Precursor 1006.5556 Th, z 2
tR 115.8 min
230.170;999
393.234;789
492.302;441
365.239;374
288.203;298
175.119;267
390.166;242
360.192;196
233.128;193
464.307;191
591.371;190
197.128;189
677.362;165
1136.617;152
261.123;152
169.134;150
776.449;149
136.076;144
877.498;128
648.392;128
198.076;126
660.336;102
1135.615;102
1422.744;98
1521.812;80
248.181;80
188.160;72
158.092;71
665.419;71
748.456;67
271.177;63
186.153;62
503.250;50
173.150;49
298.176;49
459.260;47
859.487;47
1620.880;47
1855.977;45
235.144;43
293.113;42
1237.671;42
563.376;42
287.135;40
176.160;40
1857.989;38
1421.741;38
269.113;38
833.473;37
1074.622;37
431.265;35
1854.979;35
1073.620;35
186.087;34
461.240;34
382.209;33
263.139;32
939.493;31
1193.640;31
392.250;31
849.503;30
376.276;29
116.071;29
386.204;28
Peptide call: (+229.16)-YVVGQTPVYVPYEIR (99%)
Modified residues: a TMT 6/10/11-plex tag on the N-terminus
Precursor error: -0.7 ppm
Matched intensity: 83%
Bond coverage: 10 of 14
Protein's organism: Mus musculus
Measured neutral mass: 2011.097 Da
Order taken from the database: P7-V8, Y9-V10, P11-E13
Fragment assignments: 136.076 = imm Y | 158.092 = y1-NH3 | 169.134 = int. PV-CO | 175.119 = y1 | 186.087 = int. GQ | 197.128 = int. PV | 230.170 = cleaved tag | 233.128 = int. PY-CO | 235.144 = int. VY-CO | 261.123 = int. PY | 263.139 = int. VY | 271.177 = y2-NH3 | 287.135 = int. GQT | 288.203 = y2 | 293.113 = int. YE | 298.176 = int. TPV | 360.192 = int. PVY | 365.239 = a1 | 386.204 = int. VGQT | 390.166 = int. PYE | 393.234 = b1 | 459.260 = int. PVYV | 461.240 = int. TPVY | 464.307 = a2 | 492.302 = b2 | 503.250 = int. PYEI | 563.376 = a3 | 591.371 = b3 | 648.392 = b4 | 660.336 = y5-NH3 | 677.362 = y5 | 748.456 = a5 | 776.449 = b5 | 849.503 = a6 | 859.487 = b6-H2O | 877.498 = b6 | 939.493 = y7 | 1073.620 = b8 | 1074.622 = b8 13C | 1135.615 = y9 | 1421.741 = y12

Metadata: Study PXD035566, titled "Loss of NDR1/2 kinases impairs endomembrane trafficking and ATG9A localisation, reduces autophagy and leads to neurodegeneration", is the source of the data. Species of origin: Mus musculus. Sample conditions: strain: C57BL/6J background; material: hippocampus; time: postnatal day 20; extract: total proteome (phospho-enrichment flow-through), high-pH reversed-phase fraction; tmt mix: 5 control and 5 Ndr1/2 double knockout hippocampi; fraction: high-pH fraction 4. Cleavage enzyme: trypsin. Fragment spectra were generated by HCD and measured on Orbitrap Eclipse.